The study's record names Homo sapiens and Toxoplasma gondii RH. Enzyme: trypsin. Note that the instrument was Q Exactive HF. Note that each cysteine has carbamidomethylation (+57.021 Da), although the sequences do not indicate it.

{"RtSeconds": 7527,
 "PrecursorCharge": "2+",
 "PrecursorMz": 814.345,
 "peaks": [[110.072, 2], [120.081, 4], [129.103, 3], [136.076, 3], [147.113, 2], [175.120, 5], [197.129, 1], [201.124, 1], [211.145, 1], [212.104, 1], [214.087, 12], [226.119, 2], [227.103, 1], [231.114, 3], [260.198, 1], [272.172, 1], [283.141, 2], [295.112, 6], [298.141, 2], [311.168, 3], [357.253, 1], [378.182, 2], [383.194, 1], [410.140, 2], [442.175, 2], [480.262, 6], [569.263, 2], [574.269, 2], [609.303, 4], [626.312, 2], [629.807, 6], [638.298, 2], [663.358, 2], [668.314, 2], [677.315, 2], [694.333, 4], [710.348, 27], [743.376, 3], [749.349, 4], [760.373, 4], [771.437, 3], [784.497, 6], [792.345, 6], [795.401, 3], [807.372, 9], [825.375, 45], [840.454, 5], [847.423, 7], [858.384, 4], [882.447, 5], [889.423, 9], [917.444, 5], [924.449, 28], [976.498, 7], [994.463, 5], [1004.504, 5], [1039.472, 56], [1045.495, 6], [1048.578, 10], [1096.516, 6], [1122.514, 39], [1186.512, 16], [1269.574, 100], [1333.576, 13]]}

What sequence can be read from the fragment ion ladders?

For the precursor at m/z 814.345 in charge state 2+, the neutral mass is 1626.675 Da.

y fragments, read from the C-terminus, starting with one water and one proton (19.018):
y1 175.120: +156.102 = R
y? 480.262: +305.142 = a gap of unknown composition
y? 609.303: +129.041 = E
y? 710.348: +101.045 = T
y? 825.375: +115.027 = D
y? 924.449: +99.074 = V
y? 1039.472: +115.023 = D
y? 1186.512: +147.040 = M(+15.99)
y? 1333.576: +147.064 = F
How far from the last y ion to MH+? 294.11 = perhaps F + M(+15.99), or M + Y (order unknown)

Sequence with mass gaps: [294.11 Da]FM[Oxidation]DVDTE[305.142 Da]R.

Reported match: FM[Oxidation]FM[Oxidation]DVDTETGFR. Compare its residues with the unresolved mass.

Gap 294.11 -> FM[Oxidation] (294.104)
Gap 305.142 -> TGF (305.138)
Whole peptide: calculated 1626.669 Da, measured 1626.675.

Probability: 99%
Assignments: 120.081 -> imm. F, 175.120 -> y1+, 231.114 -> b2-CH4SO+, 295.112 -> b2+, 378.182 -> b3-CH4SO+, 410.140 -> internal FM[Oxidation]D, 480.262 -> y4+, 609.303 -> y5+, 710.348 -> y6+, 807.372 -> y7-H2O+, 825.375 -> y7+, 924.449 -> y8+, 1039.472 -> y9+, 1122.514 -> y10-CH4SO+, 1186.512 -> y10+, 1269.574 -> y11-CH4SO+, 1333.576 -> y11+